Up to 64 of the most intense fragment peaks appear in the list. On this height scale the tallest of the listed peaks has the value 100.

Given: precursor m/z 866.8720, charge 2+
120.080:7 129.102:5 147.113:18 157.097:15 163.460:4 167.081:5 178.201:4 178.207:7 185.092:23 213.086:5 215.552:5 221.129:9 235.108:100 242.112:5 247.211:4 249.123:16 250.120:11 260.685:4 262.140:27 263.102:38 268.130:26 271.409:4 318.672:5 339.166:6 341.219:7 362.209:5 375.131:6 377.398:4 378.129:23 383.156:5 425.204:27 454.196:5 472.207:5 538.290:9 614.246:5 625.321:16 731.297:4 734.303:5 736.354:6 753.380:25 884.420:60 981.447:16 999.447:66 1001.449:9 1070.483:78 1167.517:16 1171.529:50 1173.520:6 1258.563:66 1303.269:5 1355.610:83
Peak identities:
147.11: y1
262.14: y2
425.20: y3
538.29: y4
625.32: y5
753.38: y6
884.42: y7
999.45: y8
1070.48: y9
1171.53: y10
1258.56: y11
1355.61: y12
263.10: b2
378.13: b3
734.30: b7
129.10: y1-18
736.35: y6-17
235.11: a2
157.10: int PS-28
167.08: int PS-18
185.09: int PS
213.09: int DP
375.13: int N(+0.98)MQ
472.21: int PSTAN(+0.98)
120.08: immonium F
Candidate sequences:
1. DFDPSTAN(+0.98)MQSLYDK: 0.99
Mods: deamidation on N8; Calculated mass: 1731.7298 Da; Error: -0.2 ppm; Share of listed intensity explained: 80%; Backbone bonds with an ion: 13 of 14; Protein's organism: Trichoplusia ni; Residues whose order the peaks leave open: D1-F2

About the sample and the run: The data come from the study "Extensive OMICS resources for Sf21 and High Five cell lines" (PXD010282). The study's record names Spodoptera frugiperda and Trichoplusia ni. Sample details: strain: High Five; material: cells; extract: tryptic peptides, high pH reversed-phase prefractionated; method: MaxQuant Andromeda peak list, HCD FTMS. Proteins were proteolysed with trypsin. The peak lists were processed by MaxQuant, which moves fragments of known charge to their 1+ m/z.